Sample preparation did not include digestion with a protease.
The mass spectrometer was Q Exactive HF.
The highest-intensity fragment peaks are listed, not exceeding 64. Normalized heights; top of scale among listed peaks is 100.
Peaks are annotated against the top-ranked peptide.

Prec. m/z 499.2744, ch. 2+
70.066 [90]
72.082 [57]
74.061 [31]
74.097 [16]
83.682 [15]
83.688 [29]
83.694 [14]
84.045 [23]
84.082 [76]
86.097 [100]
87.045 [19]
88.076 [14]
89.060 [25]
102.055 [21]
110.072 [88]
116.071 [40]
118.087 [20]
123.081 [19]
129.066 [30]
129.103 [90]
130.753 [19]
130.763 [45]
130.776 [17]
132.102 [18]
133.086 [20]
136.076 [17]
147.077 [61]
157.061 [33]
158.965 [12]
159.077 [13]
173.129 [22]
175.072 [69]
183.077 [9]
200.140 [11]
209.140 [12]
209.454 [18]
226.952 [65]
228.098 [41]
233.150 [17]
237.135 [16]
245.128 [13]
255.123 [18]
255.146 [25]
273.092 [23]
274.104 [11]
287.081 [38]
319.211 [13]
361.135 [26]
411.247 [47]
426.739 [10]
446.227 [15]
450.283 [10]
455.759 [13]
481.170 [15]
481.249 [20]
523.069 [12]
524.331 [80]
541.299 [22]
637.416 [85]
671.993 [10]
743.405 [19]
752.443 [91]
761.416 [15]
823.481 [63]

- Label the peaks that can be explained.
  72.082 → imm(V)
86.097 → imm(L/I)
110.072 → imm(H)
118.087 → y1
147.077 → a2
157.061 → b2-H2O
159.077 → internal SA
175.072 → b2
228.098 → b3-H2O
237.135 → y2-H2O
255.146 → y2
274.104 → internal SAD
319.211 → y5 2+
361.135 → b4
411.247 → y3
455.759 → y8 2+
524.331 → y4
637.416 → y5
743.405 → b7
752.443 → y6
823.481 → y7

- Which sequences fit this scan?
  SSADLIRHV [secure]

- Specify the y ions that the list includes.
  y1, y2, y3, y4, y5, y6, y7 and y8.

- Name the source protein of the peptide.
  Histone H4 transcription factor (HINFP, Q9BQA5), residues 78 to 86.